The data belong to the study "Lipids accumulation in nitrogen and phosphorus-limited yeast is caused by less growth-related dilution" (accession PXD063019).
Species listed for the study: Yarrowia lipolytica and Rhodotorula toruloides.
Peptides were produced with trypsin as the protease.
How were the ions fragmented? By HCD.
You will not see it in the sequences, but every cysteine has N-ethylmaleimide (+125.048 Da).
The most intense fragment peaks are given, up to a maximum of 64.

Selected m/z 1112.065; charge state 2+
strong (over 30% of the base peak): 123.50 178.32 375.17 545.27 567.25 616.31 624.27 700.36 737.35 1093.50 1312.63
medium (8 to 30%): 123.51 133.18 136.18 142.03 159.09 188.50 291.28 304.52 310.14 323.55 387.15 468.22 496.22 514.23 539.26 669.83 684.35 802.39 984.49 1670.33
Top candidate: EEQALINLAEQGGVAPELEGR
Match confidence: 0.60
Alternative assignments: something unlisted [0.40]
Fragment matches: 700.36 y6, 1312.63 y13, 387.15 b3, 684.35 b6